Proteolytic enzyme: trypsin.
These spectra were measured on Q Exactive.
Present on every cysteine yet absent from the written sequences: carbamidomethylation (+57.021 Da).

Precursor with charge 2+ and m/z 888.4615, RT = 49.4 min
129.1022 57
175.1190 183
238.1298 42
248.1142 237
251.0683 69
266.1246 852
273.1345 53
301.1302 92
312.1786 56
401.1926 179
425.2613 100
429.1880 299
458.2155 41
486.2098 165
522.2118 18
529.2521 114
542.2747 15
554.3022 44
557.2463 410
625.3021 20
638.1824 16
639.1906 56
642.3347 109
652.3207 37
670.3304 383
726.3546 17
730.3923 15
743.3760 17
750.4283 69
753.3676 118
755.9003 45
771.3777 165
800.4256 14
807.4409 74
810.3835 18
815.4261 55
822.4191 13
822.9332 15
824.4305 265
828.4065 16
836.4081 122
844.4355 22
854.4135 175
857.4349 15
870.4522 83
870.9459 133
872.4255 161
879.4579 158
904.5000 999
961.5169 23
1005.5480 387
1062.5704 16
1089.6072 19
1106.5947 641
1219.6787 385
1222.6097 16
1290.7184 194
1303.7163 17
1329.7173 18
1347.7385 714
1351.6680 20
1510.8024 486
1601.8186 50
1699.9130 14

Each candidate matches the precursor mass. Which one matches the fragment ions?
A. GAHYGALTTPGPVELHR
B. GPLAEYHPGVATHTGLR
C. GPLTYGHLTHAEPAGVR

Option A.

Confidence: very strong
Assignments: 175.1190 [y1] | 238.1298 [a3] | 248.1142 [b3-H2O] | 266.1246 [b3] | 273.1345 [internal-HY-CO] | 301.1302 [internal-HY] | 312.1786 [y2] | 401.1926 [a4] | 425.2613 [y3] | 429.1880 [b4] | 458.2155 [a5] | 486.2098 [b5] | 529.2521 [a6] | 554.3022 [y4] | 557.2463 [b6] | 642.3347 [a7] | 652.3207 [b7-H2O] | 670.3304 [b7] | 750.4283 [y6] | 753.3676 [b8-H2O] | 755.9003 [y14²⁺] | 771.3777 [b8] | 807.4409 [y7] | 815.4261 [y15-H2O²⁺] | 824.4305 [y15²⁺] | 844.4355 [a9] | 854.4135 [b9-H2O] | 872.4255 [b9] | 879.4579 [precursor-H2O²⁺] | 904.5000 [y8] | 1005.5480 [y9] | 1106.5947 [y10] | 1219.6787 [y11] | 1222.6097 [b13] | 1290.7184 [y12] | 1329.7173 [y13-H2O] | 1347.7385 [y13] | 1351.6680 [b14] | 1510.8024 [y14] | 1601.8186 [b16]